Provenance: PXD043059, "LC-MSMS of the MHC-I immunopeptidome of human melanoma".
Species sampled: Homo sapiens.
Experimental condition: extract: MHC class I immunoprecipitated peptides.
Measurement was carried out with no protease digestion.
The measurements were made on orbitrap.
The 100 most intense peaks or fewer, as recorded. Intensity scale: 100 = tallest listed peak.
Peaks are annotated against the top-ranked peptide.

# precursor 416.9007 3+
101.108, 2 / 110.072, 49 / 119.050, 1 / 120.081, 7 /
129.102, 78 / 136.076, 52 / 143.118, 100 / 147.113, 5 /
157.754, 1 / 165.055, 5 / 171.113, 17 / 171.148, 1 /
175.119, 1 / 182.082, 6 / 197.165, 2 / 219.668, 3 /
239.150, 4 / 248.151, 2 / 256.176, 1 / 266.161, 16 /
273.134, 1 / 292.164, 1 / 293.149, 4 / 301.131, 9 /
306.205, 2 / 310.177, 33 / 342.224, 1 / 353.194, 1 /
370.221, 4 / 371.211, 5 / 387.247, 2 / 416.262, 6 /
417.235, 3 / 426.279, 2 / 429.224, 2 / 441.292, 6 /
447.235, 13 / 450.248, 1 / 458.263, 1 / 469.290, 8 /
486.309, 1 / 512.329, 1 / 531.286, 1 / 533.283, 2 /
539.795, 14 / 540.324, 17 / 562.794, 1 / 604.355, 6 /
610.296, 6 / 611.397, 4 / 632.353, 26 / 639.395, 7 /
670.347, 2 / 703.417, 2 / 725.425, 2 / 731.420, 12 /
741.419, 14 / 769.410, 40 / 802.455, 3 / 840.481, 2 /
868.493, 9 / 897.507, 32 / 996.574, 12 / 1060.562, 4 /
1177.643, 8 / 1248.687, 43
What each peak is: immonium K (101.108) | immonium H (110.072) | immonium Y (136.076) | a2 (143.118) | b2 (171.113) | y1 (182.082) | int(VR) (256.176) | int(HK) (266.161) | int(YH-CO) (273.134) | y2-H2O (292.164) | y2-NH3 (293.149) | int(YH) (301.131) | y2 (310.177) | int(VRN) (370.221) | b4 (426.279) | y3-H2O (429.224) | y3 (447.235) | int(VVRN) (469.290) | a5 (512.329) | y8-NH3^2 (531.286) | int(RNVY) (533.283) | y8^2 (539.795) | b5 (540.324) | y4 (610.296) | a6 (611.397) | b6 (639.395) | b7 (802.455) | y9 (1177.643) | precursor (1248.687)
First choice: AVVRNVYHKY (0.99)
Modified residues: none; Molecular formula: C58H89N17O14; Theoretical neutral mass: 1247.6775 Da; Error: +2.2 ppm; Explained intensity: 58%; Bond coverage: 8 of 9; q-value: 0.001; Species: Homo sapiens; Measured neutral mass: 1247.680 Da